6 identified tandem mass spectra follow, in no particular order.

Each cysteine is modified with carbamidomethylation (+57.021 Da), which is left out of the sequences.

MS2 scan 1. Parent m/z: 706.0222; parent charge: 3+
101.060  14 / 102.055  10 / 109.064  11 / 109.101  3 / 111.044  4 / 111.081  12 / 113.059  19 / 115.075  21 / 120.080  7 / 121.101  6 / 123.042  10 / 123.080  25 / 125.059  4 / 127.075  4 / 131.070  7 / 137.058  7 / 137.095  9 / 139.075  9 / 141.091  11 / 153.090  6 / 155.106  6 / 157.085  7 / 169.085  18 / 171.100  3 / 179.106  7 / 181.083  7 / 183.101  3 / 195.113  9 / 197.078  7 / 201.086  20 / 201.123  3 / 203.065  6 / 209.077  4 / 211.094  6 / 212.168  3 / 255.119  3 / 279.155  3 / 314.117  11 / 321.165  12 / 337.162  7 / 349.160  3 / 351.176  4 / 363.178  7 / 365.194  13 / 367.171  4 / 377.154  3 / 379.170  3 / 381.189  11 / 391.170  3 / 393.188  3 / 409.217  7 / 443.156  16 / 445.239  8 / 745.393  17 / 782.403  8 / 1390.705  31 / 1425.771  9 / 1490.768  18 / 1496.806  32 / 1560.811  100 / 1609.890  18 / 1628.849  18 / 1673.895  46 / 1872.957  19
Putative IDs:
1) [Gln->pyro-Glu]-QMAEIAVNAVLTVADM[Oxidation]ERR: 0.90
Precursor neutral mass: 2115.045 Da
Assignments:
101.060  14 "unassigned" / 102.055  10 "immonium E" / 109.064  11 "unassigned" / 109.101  3 "unassigned" / 111.044  4 "unassigned" / 111.081  12 "unassigned" / 113.059  19 "unassigned" / 115.075  21 "unassigned" / 120.080  7 "unassigned" / 121.101  6 "unassigned" / 123.042  10 "unassigned" / 123.080  25 "unassigned" / 125.059  4 "unassigned" / 127.075  4 "unassigned" / 131.070  7 "unassigned" / 137.058  7 "unassigned" / 137.095  9 "unassigned" / 139.075  9 "unassigned" / 141.091  11 "unassigned" / 153.090  6 "unassigned" / 155.106  6 "unassigned" / 157.085  7 "unassigned" / 169.085  18 "unassigned" / 171.100  3 "unassigned" / 179.106  7 "unassigned" / 181.083  7 "unassigned" / 183.101  3 "unassigned" / 195.113  9 "unassigned" / 197.078  7 "unassigned" / 201.086  20 "unassigned" / 201.123  3 "unassigned" / 203.065  6 "unassigned" / 209.077  4 "unassigned" / 211.094  6 "unassigned" / 212.168  3 "unassigned" / 255.119  3 "unassigned" / 279.155  3 "unassigned" / 314.117  11 "b3" / 321.165  12 "unassigned" / 337.162  7 "unassigned" / 349.160  3 "unassigned" / 351.176  4 "unassigned" / 363.178  7 "unassigned" / 365.194  13 "unassigned" / 367.171  4 "unassigned" / 377.154  3 "unassigned" / 379.170  3 "unassigned" / 381.189  11 "unassigned" / 391.170  3 "unassigned" / 393.188  3 "unassigned" / 409.217  7 "unassigned" / 443.156  16 "b4" / 445.239  8 "unassigned" / 745.393  17 "y13++" / 782.403  8 "unassigned" / 1390.705  31 "y12" / 1425.771  9 "y13-CH4SO" / 1490.768  18 "unassigned" / 1496.806  32 "y14-CH4SO" / 1560.811  100 "y14" / 1609.890  18 "y15-CH4SO" / 1628.849  18 "unassigned" / 1673.895  46 "y15" / 1872.957  19 "unassigned"

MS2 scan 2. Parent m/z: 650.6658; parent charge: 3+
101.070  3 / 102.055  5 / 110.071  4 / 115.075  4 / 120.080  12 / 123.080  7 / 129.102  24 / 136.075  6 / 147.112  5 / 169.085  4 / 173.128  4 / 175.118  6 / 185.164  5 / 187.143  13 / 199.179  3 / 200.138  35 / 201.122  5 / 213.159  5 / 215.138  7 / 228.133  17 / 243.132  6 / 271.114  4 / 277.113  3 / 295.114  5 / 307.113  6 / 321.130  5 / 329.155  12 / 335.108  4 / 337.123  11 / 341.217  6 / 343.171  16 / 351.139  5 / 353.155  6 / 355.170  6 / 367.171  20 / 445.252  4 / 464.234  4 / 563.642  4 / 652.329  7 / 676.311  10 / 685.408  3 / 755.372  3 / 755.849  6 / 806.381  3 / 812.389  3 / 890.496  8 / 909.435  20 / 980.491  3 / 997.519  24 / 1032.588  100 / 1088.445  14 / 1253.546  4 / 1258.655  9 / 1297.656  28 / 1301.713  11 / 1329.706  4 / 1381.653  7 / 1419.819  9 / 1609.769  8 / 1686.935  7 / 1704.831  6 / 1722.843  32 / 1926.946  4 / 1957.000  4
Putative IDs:
1) NILVEKNFTNTPDESTK: 0.99
Precursor neutral mass: 1948.976 Da
Assignments:
101.070  3 "unassigned" / 102.055  5 "immonium E" / 110.071  4 "unassigned" / 115.075  4 "unassigned" / 120.080  12 "immonium F" / 123.080  7 "unassigned" / 129.102  24 "y1-H2O" / 136.075  6 "unassigned" / 147.112  5 "y1" / 169.085  4 "unassigned" / 173.128  4 "unassigned" / 175.118  6 "unassigned" / 185.164  5 "unassigned" / 187.143  13 "unassigned" / 199.179  3 "unassigned" / 200.138  35 "a2" / 201.122  5 "unassigned" / 213.159  5 "unassigned" / 215.138  7 "unassigned" / 228.133  17 "b2" / 243.132  6 "unassigned" / 271.114  4 "unassigned" / 277.113  3 "unassigned" / 295.114  5 "unassigned" / 307.113  6 "unassigned" / 321.130  5 "unassigned" / 329.155  12 "unassigned" / 335.108  4 "unassigned" / 337.123  11 "unassigned" / 341.217  6 "b3" / 343.171  16 "unassigned" / 351.139  5 "unassigned" / 353.155  6 "unassigned" / 355.170  6 "unassigned" / 367.171  20 "unassigned" / 445.252  4 "unassigned" / 464.234  4 "y4" / 563.642  4 "unassigned" / 652.329  7 "unassigned" / 676.311  10 "y6" / 685.408  3 "unassigned" / 755.372  3 "unassigned" / 755.849  6 "y13++" / 806.381  3 "unassigned" / 812.389  3 "unassigned" / 890.496  8 "unassigned" / 909.435  20 "unassigned" / 980.491  3 "unassigned" / 997.519  24 "unassigned" / 1032.588  100 "unassigned" / 1088.445  14 "unassigned" / 1253.546  4 "y11" / 1258.655  9 "unassigned" / 1297.656  28 "unassigned" / 1301.713  11 "unassigned" / 1329.706  4 "unassigned" / 1381.653  7 "y12" / 1419.819  9 "unassigned" / 1609.769  8 "y14" / 1686.935  7 "unassigned" / 1704.831  6 "y15-H2O" / 1722.843  32 "y15" / 1926.946  4 "unassigned" / 1957.000  4 "unassigned"

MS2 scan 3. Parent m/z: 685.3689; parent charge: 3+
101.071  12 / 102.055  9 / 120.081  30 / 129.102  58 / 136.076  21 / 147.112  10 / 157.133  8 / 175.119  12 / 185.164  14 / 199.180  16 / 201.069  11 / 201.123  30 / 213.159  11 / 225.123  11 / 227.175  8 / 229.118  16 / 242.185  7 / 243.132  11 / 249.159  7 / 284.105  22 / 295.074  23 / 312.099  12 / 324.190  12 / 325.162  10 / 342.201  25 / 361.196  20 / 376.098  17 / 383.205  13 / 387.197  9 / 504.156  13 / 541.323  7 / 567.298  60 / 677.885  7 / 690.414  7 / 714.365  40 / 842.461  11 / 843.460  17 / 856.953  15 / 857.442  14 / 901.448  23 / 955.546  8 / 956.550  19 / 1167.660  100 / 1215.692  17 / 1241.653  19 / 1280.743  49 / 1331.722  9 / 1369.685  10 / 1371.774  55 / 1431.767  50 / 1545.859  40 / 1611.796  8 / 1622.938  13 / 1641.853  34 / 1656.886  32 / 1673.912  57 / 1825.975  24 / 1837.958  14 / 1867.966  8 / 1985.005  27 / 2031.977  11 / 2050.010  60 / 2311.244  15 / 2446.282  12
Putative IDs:
1) EVLASEAILNIPEKADWR: 0.90
Precursor neutral mass: 2053.085 Da
Assignments:
101.071  12 "unassigned" / 102.055  9 "a1" / 120.081  30 "unassigned" / 129.102  58 "unassigned" / 136.076  21 "unassigned" / 147.112  10 "unassigned" / 157.133  8 "unassigned" / 175.119  12 "y1" / 185.164  14 "unassigned" / 199.180  16 "unassigned" / 201.069  11 "unassigned" / 201.123  30 "a2" / 213.159  11 "unassigned" / 225.123  11 "unassigned" / 227.175  8 "unassigned" / 229.118  16 "b2" / 242.185  7 "unassigned" / 243.132  11 "unassigned" / 249.159  7 "unassigned" / 284.105  22 "unassigned" / 295.074  23 "unassigned" / 312.099  12 "unassigned" / 324.190  12 "b3-H2O" / 325.162  10 "unassigned" / 342.201  25 "b3" / 361.196  20 "y2" / 376.098  17 "unassigned" / 383.205  13 "unassigned" / 387.197  9 "unassigned" / 504.156  13 "unassigned" / 541.323  7 "unassigned" / 567.298  60 "unassigned" / 677.885  7 "unassigned" / 690.414  7 "unassigned" / 714.365  40 "unassigned" / 842.461  11 "unassigned" / 843.460  17 "unassigned" / 856.953  15 "y15++" / 857.442  14 "unassigned" / 901.448  23 "y7" / 955.546  8 "unassigned" / 956.550  19 "unassigned" / 1167.660  100 "unassigned" / 1215.692  17 "unassigned" / 1241.653  19 "y10" / 1280.743  49 "unassigned" / 1331.722  9 "unassigned" / 1369.685  10 "unassigned" / 1371.774  55 "unassigned" / 1431.767  50 "unassigned" / 1545.859  40 "unassigned" / 1611.796  8 "unassigned" / 1622.938  13 "unassigned" / 1641.853  34 "y14" / 1656.886  32 "unassigned" / 1673.912  57 "unassigned" / 1825.975  24 "y16" / 1837.958  14 "unassigned" / 1867.966  8 "unassigned" / 1985.005  27 "unassigned" / 2031.977  11 "unassigned" / 2050.010  60 "unassigned" / 2311.244  15 "unassigned" / 2446.282  12 "unassigned"

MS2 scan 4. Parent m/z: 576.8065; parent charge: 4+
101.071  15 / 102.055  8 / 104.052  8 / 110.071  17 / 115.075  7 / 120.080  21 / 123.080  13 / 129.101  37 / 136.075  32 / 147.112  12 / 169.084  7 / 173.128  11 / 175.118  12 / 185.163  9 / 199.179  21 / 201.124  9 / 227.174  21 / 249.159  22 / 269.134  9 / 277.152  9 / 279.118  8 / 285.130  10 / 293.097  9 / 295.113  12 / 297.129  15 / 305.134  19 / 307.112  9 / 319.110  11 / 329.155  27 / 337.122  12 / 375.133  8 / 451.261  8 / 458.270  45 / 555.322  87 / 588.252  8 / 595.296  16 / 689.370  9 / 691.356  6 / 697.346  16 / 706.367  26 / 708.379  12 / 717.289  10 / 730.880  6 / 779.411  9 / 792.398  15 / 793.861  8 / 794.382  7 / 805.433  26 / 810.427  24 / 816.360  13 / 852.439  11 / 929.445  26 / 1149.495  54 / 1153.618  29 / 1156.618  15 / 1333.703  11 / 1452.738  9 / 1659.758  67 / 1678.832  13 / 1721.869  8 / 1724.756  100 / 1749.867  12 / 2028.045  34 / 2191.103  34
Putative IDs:
1) IYSLKIECGPKYPEAPPSVR: 0.90
Precursor neutral mass: 2303.197 Da
Assignments:
101.071  15 "unassigned" / 102.055  8 "immonium E" / 104.052  8 "unassigned" / 110.071  17 "unassigned" / 115.075  7 "unassigned" / 120.080  21 "unassigned" / 123.080  13 "unassigned" / 129.101  37 "unassigned" / 136.075  32 "immonium Y" / 147.112  12 "unassigned" / 169.084  7 "unassigned" / 173.128  11 "unassigned" / 175.118  12 "y1" / 185.163  9 "unassigned" / 199.179  21 "unassigned" / 201.124  9 "unassigned" / 227.174  21 "unassigned" / 249.159  22 "a2" / 269.134  9 "unassigned" / 277.152  9 "b2" / 279.118  8 "unassigned" / 285.130  10 "unassigned" / 293.097  9 "unassigned" / 295.113  12 "unassigned" / 297.129  15 "unassigned" / 305.134  19 "unassigned" / 307.112  9 "unassigned" / 319.110  11 "unassigned" / 329.155  27 "unassigned" / 337.122  12 "unassigned" / 375.133  8 "unassigned" / 451.261  8 "unassigned" / 458.270  45 "y4" / 555.322  87 "y5" / 588.252  8 "unassigned" / 595.296  16 "unassigned" / 689.370  9 "unassigned" / 691.356  6 "unassigned" / 697.346  16 "unassigned" / 706.367  26 "unassigned" / 708.379  12 "unassigned" / 717.289  10 "unassigned" / 730.880  6 "unassigned" / 779.411  9 "unassigned" / 792.398  15 "unassigned" / 793.861  8 "unassigned" / 794.382  7 "unassigned" / 805.433  26 "unassigned" / 810.427  24 "unassigned" / 816.360  13 "unassigned" / 852.439  11 "y8" / 929.445  26 "unassigned" / 1149.495  54 "unassigned" / 1153.618  29 "unassigned" / 1156.618  15 "unassigned" / 1333.703  11 "unassigned" / 1452.738  9 "b12" / 1659.758  67 "unassigned" / 1678.832  13 "b14" / 1721.869  8 "a15" / 1724.756  100 "unassigned" / 1749.867  12 "b15" / 2028.045  34 "y18" / 2191.103  34 "y19"

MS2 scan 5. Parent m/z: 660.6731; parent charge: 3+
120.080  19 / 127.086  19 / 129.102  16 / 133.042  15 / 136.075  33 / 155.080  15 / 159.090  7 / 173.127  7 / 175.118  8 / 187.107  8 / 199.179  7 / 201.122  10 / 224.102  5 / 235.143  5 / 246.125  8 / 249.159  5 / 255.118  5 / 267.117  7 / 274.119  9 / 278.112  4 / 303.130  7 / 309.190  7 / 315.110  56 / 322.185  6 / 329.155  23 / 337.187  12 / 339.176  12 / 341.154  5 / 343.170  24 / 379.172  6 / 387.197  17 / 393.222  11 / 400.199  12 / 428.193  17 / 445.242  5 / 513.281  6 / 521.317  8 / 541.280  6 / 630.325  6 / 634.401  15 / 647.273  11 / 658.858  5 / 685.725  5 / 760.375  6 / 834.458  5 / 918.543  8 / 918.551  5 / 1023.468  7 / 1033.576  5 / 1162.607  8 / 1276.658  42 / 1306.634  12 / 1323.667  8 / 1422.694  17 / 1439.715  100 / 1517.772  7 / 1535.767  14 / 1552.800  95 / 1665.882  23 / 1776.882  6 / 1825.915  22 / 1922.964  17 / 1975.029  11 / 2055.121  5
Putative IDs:
1) GPCIIYNEDNGIIKAFR: 0.99
Precursor neutral mass: 1978.997 Da
Assignments:
120.080  19 "immonium F" / 127.086  19 "a2" / 129.102  16 "unassigned" / 133.042  15 "immonium C(cam)" / 136.075  33 "immonium Y" / 155.080  15 "b2" / 159.090  7 "unassigned" / 173.127  7 "unassigned" / 175.118  8 "y1" / 187.107  8 "unassigned" / 199.179  7 "unassigned" / 201.122  10 "unassigned" / 224.102  5 "unassigned" / 235.143  5 "unassigned" / 246.125  8 "CI-CO internal" / 249.159  5 "unassigned" / 255.118  5 "unassigned" / 267.117  7 "unassigned" / 274.119  9 "CI internal" / 278.112  4 "YN internal" / 303.130  7 "unassigned" / 309.190  7 "y5-NH3++" / 315.110  56 "b3" / 322.185  6 "y2" / 329.155  23 "unassigned" / 337.187  12 "unassigned" / 339.176  12 "unassigned" / 341.154  5 "unassigned" / 343.170  24 "unassigned" / 379.172  6 "unassigned" / 387.197  17 "unassigned" / 393.222  11 "y3" / 400.199  12 "a4" / 428.193  17 "b4" / 445.242  5 "unassigned" / 513.281  6 "a5" / 521.317  8 "y4" / 541.280  6 "b5" / 630.325  6 "y11-NH3++" / 634.401  15 "y5" / 647.273  11 "unassigned" / 658.858  5 "unassigned" / 685.725  5 "unassigned" / 760.375  6 "unassigned" / 834.458  5 "unassigned" / 918.543  8 "unassigned" / 918.551  5 "y8" / 1023.468  7 "unassigned" / 1033.576  5 "y9" / 1162.607  8 "y10" / 1276.658  42 "y11" / 1306.634  12 "unassigned" / 1323.667  8 "unassigned" / 1422.694  17 "y12-NH3" / 1439.715  100 "y12" / 1517.772  7 "unassigned" / 1535.767  14 "y13-NH3" / 1552.800  95 "y13" / 1665.882  23 "y14" / 1776.882  6 "unassigned" / 1825.915  22 "y15" / 1922.964  17 "y16" / 1975.029  11 "unassigned" / 2055.121  5 "unassigned"

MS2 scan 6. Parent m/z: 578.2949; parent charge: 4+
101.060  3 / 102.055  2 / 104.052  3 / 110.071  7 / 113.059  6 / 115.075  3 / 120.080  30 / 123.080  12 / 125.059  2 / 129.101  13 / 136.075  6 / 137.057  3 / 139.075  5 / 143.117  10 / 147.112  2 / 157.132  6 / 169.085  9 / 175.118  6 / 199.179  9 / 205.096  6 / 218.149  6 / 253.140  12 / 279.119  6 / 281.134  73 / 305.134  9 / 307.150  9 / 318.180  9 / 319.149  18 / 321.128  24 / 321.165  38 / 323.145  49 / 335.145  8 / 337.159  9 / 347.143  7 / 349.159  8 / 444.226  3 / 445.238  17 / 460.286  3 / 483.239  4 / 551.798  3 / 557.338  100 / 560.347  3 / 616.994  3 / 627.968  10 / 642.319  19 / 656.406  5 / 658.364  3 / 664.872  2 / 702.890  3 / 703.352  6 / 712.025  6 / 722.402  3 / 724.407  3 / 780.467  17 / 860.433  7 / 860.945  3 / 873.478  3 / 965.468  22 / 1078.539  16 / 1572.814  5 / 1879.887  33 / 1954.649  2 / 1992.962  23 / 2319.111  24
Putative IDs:
1) FGIICM[Oxidation]EDLIHEIYTVGKR: 0.99
Precursor neutral mass: 2309.150 Da
Assignments:
101.060  3 "unassigned" / 102.055  2 "immonium E" / 104.052  3 "immonium M" / 110.071  7 "immonium H" / 113.059  6 "unassigned" / 115.075  3 "unassigned" / 120.080  30 "immonium F" / 123.080  12 "unassigned" / 125.059  2 "unassigned" / 129.101  13 "unassigned" / 136.075  6 "immonium Y" / 137.057  3 "unassigned" / 139.075  5 "unassigned" / 143.117  10 "unassigned" / 147.112  2 "unassigned" / 157.132  6 "unassigned" / 169.085  9 "unassigned" / 175.118  6 "y1" / 199.179  9 "unassigned" / 205.096  6 "b2" / 218.149  6 "unassigned" / 253.140  12 "unassigned" / 279.119  6 "unassigned" / 281.134  73 "unassigned" / 305.134  9 "unassigned" / 307.150  9 "unassigned" / 318.180  9 "b3" / 319.149  18 "unassigned" / 321.128  24 "unassigned" / 321.165  38 "unassigned" / 323.145  49 "unassigned" / 335.145  8 "unassigned" / 337.159  9 "unassigned" / 347.143  7 "unassigned" / 349.159  8 "unassigned" / 444.226  3 "unassigned" / 445.238  17 "unassigned" / 460.286  3 "unassigned" / 483.239  4 "unassigned" / 551.798  3 "y9++" / 557.338  100 "unassigned" / 560.347  3 "y5" / 616.994  3 "unassigned" / 627.968  10 "unassigned" / 642.319  19 "unassigned" / 656.406  5 "unassigned" / 658.364  3 "unassigned" / 664.872  2 "unassigned" / 702.890  3 "unassigned" / 703.352  6 "unassigned" / 712.025  6 "unassigned" / 722.402  3 "y12++" / 724.407  3 "unassigned" / 780.467  17 "unassigned" / 860.433  7 "y14++" / 860.945  3 "unassigned" / 873.478  3 "unassigned" / 965.468  22 "unassigned" / 1078.539  16 "unassigned" / 1572.814  5 "y13" / 1879.887  33 "y15" / 1954.649  2 "unassigned" / 1992.962  23 "y16" / 2319.111  24 "unassigned"

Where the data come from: The study covers Homo sapiens and Mus musculus. Polysome or detergent-resistant aggregate proteins precipitated with methanol-chloroform, reduced, alkylated and trypsin digested in urea. Peptides were separated by nanoLC on a C18 EASY-Spray column and analysed by data-dependent MS/MS on a Q Exactive Plus or Orbitrap Elite. Peptides were produced with trypsin as the protease. Fragments with a clear isotope pattern were recalculated as singly charged ions.